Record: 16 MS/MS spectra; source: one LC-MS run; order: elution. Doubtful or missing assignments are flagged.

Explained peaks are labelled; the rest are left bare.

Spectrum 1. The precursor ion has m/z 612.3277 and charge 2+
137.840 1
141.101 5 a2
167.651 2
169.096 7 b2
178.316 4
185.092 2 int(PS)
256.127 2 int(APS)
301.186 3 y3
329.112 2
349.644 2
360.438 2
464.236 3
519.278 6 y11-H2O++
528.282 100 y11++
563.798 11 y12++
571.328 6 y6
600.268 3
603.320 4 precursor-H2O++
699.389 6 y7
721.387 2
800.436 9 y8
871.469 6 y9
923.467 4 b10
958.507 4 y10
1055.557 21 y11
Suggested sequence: PAPSATQGGRPGK
Confidence in the match: almost certain, 99%
Precursor mass error: -0.8 ppm | Source protein: Uncharacterized protein (FGENESH: predicted gene_5.73, A0A0K3CDJ5) | Species: Rhodotorula toruloides | Order not shown by the fragments: G8-R10, P11-K13

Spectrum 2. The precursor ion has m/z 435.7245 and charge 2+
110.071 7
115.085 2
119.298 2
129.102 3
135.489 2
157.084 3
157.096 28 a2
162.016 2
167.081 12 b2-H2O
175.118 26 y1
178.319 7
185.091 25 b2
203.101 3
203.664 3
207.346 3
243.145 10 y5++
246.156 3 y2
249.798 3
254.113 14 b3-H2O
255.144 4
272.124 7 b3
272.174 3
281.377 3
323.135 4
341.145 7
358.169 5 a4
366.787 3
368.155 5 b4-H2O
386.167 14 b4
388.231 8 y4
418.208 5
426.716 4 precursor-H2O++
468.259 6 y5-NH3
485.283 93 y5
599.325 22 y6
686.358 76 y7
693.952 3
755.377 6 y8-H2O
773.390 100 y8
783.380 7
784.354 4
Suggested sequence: PSSNPAAAR
Confidence in the match: almost certain, 99%
Precursor mass error: -1.2 ppm | Order not shown by the fragments: none

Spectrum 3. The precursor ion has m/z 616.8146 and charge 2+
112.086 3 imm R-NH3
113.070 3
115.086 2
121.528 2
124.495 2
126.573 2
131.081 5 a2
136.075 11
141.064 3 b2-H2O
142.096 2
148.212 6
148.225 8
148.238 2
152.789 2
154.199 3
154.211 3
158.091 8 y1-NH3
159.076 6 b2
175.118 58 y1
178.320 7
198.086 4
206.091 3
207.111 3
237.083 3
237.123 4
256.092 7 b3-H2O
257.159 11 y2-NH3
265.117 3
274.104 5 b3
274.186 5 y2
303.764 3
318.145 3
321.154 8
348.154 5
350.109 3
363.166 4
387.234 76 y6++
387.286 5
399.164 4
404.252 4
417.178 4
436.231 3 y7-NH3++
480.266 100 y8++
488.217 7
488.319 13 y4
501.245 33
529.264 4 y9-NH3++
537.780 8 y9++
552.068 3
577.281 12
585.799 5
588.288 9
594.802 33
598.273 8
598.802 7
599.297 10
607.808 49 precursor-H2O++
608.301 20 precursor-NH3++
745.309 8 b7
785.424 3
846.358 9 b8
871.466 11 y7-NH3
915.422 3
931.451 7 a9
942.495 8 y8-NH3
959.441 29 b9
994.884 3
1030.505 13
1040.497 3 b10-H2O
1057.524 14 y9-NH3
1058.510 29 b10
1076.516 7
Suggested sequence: GTDADRETIVR
Confidence in the match: almost certain, 99%
Precursor mass error: -0.8 ppm | Order not shown by the fragments: G1-T2, A4-D5, R6-E7

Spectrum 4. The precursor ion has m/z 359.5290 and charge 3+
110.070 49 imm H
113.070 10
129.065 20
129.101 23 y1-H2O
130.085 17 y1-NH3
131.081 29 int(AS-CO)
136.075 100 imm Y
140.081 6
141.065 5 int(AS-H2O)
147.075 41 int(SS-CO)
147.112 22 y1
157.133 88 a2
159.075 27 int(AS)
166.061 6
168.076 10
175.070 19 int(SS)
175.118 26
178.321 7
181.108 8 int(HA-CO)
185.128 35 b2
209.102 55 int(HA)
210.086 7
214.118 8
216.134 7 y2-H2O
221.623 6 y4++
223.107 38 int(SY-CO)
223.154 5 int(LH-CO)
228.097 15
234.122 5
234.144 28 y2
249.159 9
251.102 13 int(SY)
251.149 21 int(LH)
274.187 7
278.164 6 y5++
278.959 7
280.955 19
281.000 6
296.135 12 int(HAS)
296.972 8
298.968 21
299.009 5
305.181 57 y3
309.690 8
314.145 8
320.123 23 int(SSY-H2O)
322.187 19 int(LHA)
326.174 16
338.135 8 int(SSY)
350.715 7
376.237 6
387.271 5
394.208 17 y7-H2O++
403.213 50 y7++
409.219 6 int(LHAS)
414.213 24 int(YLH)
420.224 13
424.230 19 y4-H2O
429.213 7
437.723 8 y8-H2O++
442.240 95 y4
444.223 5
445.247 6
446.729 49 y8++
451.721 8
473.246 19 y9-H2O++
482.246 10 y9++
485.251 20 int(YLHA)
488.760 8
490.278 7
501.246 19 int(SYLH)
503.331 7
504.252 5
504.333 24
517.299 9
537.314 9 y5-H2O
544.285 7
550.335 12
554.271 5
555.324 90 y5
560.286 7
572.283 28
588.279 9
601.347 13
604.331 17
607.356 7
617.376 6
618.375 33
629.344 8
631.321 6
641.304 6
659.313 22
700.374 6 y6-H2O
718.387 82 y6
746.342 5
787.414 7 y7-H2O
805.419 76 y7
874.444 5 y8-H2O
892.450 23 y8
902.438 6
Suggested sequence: LASSYLHASK
Confidence in the match: almost certain, 99%
Precursor mass error: -1.0 ppm | Order not shown by the fragments: none

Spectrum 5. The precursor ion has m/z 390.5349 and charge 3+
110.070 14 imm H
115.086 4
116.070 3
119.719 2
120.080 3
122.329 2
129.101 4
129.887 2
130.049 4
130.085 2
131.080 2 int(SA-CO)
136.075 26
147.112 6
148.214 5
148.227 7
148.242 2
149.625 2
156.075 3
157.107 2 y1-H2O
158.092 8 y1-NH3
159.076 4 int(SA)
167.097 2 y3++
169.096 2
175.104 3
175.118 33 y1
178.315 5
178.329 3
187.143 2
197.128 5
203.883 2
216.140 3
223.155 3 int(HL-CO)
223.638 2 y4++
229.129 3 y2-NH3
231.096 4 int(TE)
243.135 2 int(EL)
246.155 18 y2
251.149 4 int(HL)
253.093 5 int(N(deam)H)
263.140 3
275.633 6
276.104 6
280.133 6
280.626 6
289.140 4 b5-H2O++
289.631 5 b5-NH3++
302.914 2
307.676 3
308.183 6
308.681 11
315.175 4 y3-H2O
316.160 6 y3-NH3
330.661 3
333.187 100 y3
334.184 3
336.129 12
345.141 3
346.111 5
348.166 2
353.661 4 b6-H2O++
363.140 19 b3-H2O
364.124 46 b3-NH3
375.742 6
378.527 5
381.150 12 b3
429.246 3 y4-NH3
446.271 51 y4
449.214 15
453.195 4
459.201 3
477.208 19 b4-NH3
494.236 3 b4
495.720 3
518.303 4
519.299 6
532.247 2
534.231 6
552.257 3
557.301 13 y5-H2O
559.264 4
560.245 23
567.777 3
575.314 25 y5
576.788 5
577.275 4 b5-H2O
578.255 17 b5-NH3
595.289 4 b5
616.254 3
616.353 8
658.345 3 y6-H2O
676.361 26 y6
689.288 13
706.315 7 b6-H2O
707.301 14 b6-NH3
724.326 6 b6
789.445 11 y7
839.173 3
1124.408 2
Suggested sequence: QN(deam)HLTELSAR
Confidence in the match: almost certain, 98%
Precursor mass error: -0.7 ppm | Order not shown by the fragments: Q1-H3

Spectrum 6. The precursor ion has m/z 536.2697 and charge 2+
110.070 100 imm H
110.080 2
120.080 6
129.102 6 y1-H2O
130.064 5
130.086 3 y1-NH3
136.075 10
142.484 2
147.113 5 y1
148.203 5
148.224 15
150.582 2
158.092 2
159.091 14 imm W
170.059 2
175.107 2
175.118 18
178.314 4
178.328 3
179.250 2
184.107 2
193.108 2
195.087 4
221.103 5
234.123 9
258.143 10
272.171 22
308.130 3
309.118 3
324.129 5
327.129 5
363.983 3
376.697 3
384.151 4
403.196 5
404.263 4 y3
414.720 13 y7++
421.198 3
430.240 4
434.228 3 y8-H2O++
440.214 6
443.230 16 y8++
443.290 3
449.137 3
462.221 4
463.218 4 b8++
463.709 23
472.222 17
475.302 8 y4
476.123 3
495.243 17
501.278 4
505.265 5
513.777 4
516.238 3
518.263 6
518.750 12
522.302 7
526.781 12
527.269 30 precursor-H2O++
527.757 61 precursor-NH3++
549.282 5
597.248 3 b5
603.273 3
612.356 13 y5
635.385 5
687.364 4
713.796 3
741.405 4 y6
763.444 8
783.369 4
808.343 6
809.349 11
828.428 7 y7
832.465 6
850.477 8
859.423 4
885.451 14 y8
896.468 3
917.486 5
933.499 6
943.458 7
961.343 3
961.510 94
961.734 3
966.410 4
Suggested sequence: WGSEHATRK
Confidence in the match: almost certain, 99%
Precursor mass error: -0.8 ppm | Order not shown by the fragments: T7-R8

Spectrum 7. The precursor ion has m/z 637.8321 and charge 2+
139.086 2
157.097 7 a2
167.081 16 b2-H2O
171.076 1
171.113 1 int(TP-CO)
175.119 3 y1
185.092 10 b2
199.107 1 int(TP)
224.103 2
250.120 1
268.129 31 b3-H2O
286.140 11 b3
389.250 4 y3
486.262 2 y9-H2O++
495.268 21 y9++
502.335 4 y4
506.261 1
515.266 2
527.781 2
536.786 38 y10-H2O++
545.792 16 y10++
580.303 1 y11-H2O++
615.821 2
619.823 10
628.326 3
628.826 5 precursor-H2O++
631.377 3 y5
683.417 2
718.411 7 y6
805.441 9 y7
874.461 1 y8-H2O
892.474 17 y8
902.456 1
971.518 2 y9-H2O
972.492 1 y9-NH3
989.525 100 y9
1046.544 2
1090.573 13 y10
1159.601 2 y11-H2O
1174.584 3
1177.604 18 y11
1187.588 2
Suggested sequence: PSTPSSSEITIR
Confidence in the match: almost certain, 99%
Precursor mass error: -1.4 ppm | Order not shown by the fragments: T10-I11

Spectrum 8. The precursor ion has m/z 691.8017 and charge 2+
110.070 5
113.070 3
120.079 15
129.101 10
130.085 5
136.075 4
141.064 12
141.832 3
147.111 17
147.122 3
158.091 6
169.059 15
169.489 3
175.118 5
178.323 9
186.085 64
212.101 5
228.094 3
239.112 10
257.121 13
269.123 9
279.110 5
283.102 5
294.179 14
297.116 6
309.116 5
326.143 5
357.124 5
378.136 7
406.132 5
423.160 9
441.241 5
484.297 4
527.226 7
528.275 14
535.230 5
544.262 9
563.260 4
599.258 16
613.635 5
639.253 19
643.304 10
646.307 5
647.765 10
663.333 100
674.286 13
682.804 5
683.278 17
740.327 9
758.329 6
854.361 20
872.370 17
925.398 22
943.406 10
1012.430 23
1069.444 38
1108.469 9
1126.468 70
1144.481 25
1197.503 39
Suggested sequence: no confident match

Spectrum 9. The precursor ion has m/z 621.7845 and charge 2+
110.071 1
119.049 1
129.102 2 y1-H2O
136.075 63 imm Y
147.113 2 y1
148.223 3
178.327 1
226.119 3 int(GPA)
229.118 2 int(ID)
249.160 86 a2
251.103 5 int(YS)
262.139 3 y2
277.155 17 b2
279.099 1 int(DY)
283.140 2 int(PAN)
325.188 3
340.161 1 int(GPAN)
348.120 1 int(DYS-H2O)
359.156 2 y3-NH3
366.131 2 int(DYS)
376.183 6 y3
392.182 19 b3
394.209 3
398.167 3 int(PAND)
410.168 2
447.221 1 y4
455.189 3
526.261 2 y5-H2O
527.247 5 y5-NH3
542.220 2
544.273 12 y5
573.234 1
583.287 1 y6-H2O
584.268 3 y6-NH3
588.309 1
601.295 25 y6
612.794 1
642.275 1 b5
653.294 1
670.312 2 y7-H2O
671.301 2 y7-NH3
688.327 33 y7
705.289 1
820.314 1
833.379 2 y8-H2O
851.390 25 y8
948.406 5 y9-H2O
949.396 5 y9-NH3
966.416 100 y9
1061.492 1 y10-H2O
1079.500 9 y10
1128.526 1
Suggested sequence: YIDYSGPANDK
Confidence in the match: almost certain, 99%
Precursor mass error: -1.6 ppm | Order not shown by the fragments: none

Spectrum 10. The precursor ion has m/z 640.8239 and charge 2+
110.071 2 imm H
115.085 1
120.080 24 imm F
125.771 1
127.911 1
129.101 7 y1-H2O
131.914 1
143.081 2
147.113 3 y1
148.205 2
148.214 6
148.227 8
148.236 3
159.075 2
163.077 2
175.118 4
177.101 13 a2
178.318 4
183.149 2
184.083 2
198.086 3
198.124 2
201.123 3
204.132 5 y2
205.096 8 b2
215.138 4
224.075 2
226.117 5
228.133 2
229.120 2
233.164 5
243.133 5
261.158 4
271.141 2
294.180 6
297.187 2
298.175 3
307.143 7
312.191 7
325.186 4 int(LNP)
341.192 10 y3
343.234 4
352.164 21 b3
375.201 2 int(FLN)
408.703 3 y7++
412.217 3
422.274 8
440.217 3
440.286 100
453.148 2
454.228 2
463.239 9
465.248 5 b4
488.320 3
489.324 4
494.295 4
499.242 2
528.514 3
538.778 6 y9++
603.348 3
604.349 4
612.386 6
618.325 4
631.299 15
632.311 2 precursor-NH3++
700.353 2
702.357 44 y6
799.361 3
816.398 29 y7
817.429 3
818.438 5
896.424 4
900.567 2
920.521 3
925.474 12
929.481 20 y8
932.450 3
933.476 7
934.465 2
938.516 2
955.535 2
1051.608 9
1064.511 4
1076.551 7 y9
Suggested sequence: GFFLNPTYHGK
Confidence in the match: almost certain, 99%
Precursor mass error: -1.3 ppm | Order not shown by the fragments: G1-F2, P6-Y8

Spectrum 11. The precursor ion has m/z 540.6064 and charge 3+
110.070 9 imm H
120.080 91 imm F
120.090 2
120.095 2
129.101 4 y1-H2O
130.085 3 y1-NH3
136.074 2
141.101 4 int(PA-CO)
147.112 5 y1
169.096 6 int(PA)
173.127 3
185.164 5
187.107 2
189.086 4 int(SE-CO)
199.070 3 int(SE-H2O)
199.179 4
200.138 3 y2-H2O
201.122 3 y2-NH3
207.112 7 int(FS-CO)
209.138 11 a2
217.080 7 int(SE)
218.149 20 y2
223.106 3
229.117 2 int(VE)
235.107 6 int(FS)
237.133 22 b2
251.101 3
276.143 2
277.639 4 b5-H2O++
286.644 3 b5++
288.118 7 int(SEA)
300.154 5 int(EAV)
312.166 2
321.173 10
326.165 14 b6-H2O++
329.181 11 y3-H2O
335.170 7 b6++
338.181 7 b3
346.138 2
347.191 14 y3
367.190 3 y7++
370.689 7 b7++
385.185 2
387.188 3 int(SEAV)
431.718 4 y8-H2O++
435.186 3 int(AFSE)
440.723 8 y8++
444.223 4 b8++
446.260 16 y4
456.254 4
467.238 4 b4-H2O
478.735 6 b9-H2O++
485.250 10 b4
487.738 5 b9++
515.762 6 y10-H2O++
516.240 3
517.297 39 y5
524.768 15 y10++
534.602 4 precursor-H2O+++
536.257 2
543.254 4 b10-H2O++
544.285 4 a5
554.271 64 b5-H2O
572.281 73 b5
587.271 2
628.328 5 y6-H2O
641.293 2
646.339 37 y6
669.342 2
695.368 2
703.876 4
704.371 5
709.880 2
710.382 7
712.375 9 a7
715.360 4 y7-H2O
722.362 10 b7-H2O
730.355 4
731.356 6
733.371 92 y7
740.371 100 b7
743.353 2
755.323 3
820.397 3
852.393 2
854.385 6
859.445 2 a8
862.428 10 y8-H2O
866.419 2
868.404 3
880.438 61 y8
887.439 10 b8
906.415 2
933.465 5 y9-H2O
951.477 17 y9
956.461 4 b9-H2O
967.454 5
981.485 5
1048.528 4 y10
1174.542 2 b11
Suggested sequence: HVTFSPAFSEAVEAK
Confidence in the match: almost certain, 99%
Precursor mass error: -1.1 ppm | Order not shown by the fragments: H1-V2

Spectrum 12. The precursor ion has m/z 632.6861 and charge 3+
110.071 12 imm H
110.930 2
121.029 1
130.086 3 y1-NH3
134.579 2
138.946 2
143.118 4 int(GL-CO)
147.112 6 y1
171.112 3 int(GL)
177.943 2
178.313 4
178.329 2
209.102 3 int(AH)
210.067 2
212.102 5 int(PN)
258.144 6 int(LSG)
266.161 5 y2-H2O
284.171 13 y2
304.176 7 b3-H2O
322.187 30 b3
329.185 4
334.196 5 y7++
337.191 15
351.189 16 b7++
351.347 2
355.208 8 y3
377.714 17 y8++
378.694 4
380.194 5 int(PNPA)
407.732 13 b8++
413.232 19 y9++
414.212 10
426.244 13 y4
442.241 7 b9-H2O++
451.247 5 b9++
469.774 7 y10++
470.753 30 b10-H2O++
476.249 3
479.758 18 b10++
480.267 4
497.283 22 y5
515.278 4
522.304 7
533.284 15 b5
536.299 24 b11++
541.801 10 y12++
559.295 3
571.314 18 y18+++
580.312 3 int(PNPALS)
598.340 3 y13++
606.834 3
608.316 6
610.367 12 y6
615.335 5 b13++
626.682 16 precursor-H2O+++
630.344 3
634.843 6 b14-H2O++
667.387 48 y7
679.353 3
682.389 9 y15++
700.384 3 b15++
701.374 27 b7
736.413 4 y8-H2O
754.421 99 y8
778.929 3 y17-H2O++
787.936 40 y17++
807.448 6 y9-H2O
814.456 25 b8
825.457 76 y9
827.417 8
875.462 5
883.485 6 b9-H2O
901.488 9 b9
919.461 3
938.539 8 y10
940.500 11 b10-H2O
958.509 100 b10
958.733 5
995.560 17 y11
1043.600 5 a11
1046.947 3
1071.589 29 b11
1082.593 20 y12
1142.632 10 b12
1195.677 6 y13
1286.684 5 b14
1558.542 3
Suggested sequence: ALHPNPALSGLASGLAAAHK
Confidence in the match: almost certain, 99%
Precursor mass error: -0.7 ppm | Order not shown by the fragments: A1-L2, P4-N5, P6-A7

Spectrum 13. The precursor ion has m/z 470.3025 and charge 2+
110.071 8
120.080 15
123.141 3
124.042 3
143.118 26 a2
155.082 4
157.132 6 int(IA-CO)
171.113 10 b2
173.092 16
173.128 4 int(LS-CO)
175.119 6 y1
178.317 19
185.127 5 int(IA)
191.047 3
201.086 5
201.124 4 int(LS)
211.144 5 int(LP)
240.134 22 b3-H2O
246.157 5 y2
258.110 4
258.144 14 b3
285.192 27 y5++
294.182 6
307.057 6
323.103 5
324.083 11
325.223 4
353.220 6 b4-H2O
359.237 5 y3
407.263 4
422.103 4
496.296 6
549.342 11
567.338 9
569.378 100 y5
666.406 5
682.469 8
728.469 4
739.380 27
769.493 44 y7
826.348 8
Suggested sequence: GLSLPLIAR
Confidence in the match: almost certain, 99%
Precursor mass error: -0.9 ppm | Order not shown by the fragments: G1-L2, P5-L6

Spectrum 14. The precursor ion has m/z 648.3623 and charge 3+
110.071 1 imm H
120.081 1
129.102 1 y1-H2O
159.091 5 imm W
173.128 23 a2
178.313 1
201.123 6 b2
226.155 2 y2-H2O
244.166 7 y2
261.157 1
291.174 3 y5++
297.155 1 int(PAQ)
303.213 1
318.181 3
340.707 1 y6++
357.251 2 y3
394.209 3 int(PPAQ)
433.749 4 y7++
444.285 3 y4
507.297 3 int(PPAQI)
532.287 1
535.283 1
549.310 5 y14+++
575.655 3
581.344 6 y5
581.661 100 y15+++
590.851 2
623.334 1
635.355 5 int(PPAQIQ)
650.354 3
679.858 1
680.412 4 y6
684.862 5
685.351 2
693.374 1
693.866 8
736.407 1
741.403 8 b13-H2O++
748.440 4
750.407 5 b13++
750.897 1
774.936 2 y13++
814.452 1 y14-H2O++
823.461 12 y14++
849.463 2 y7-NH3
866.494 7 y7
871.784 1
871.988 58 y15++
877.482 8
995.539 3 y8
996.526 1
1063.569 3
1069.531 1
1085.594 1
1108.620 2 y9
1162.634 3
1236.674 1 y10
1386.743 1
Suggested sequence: SLPPAQIQLEWVHSLPK
Confidence in the match: almost certain, 99%
Precursor mass error: -1.3 ppm | Order not shown by the fragments: S1-L2, A5-I7, P16-K17

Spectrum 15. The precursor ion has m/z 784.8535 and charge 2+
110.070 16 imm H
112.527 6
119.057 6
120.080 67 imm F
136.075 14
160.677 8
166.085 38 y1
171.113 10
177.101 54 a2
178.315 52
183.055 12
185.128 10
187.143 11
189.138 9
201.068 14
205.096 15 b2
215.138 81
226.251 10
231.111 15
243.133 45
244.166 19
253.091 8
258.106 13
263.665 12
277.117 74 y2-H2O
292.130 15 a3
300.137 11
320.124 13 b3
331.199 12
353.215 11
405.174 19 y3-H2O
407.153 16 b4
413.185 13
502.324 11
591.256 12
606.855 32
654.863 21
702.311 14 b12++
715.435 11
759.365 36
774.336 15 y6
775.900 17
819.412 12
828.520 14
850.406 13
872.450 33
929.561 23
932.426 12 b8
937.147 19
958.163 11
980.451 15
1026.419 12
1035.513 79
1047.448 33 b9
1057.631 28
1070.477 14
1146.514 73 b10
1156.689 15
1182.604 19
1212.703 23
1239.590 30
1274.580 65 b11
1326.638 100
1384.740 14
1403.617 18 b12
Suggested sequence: GFDSFLQHDVQEF
Confidence in the match: almost certain, 99%
Precursor mass error: -1.2 ppm | Order not shown by the fragments: G1-F2, F5-Q7

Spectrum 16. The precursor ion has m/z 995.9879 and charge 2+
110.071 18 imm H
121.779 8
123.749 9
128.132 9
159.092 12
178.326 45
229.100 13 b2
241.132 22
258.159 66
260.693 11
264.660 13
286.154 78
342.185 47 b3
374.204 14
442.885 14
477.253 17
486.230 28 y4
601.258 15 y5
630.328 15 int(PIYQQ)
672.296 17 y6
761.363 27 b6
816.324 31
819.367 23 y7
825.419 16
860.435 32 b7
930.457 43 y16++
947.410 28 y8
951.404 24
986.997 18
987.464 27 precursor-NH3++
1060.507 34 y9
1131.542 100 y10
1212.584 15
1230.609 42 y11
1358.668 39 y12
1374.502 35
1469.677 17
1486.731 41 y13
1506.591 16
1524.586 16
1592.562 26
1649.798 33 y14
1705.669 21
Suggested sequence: MPIYQQVALQFADSHDK
Confidence in the match: almost certain, 99%
Precursor mass error: -0.3 ppm | Order not shown by the fragments: S14-K17

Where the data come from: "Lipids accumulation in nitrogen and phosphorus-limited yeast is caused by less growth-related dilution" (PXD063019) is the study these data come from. Organisms in this study: Yarrowia lipolytica and Rhodotorula toruloides. Conditions of this sample: strain: IFO0880; material: cells; method: label-free data-dependent acquisition, Orbitrap Fusion Lumos. The protein sample was treated with trypsin for digestion. The fragmentation method was HCD.